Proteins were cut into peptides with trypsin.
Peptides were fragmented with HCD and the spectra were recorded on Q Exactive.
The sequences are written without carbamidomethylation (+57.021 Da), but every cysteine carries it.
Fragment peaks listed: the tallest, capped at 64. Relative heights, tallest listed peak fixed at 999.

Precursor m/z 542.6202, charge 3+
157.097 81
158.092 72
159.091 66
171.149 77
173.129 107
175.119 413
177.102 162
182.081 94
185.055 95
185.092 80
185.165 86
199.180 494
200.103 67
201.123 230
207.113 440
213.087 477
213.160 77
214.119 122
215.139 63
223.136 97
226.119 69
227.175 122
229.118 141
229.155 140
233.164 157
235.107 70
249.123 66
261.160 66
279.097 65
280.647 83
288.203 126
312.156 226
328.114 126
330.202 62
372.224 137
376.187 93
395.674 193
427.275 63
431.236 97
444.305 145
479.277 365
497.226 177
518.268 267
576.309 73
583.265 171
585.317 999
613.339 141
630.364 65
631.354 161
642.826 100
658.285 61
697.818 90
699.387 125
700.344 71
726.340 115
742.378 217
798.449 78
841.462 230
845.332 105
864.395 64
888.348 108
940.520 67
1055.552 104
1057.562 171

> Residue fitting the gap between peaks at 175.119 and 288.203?
The step is 113.084; leucine or isoleucine (L/I) has residue mass 113.084 and matches it.

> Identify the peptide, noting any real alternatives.
LLDDPDVVEADRLR
Assignment confidence: very strong
Could also be: none in contention

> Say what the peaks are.
175.119 [y1 +R], 288.203 [y2 +L], 444.305 [y3 +R], 630.364 [y5 +AD], 479.277 [y8 2+ +VVE], 585.317 [y10 2+ +PD], 642.826 [y11 2+ +D], 700.344 [y12 2+ +D], 227.175 [b2 +LL], 158.092 [y1-NH3], 427.275 [y3-NH3], 613.339 [y5-NH3], 742.378 [y6-NH3], 940.520 [y8-NH3], 1055.552 [y9-NH3], 576.309 [y10-H2O 2+], 199.180 [a2], 312.156 [internal PDV], 328.114 [internal DDP]

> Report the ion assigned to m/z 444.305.
The ion y3 accounts for m/z 444.305: the last 3 residues (RLR), charge 1+.

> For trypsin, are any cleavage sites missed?
1, C-terminal to R12.